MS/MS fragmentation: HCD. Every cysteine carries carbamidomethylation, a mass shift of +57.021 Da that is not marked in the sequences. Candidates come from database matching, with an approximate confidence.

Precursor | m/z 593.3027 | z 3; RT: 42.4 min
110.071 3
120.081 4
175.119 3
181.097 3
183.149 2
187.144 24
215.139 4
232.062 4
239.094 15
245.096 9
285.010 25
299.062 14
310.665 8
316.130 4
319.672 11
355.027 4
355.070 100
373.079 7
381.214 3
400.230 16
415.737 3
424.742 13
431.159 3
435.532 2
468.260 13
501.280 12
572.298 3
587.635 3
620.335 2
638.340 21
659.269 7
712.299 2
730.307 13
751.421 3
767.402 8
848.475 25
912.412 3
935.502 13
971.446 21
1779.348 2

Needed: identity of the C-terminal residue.
R (arginine).

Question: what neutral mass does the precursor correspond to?
1776.886 Da; that is (m/z − 1.00728) times 3.

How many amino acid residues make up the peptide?
16 residues.

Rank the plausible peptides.
#1 PM(ox)ADLDALSPIHTPQR	99%

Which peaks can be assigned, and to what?
110.071	immonium H
175.119	y1
181.097	b2-64
245.096	b2
310.665	y5-18^2
316.130	b3
319.672	y5^2
400.230	y3
415.737	y7-18^2
424.742	y7^2
431.159	b4
468.260	y8^2
501.280	y4
587.635	parent-17^3
620.335	y5-18
638.340	y5
659.269	b6
712.299	b7-18
730.307	b7
751.421	y6
767.402	y14^2
848.475	y7
912.412	b9-18
935.502	y8

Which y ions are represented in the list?
y1, y3, y4, y5, y6, y7, y8 and y14.

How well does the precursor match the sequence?
Theory gives m/z 593.3016; the error is then +1.9 ppm.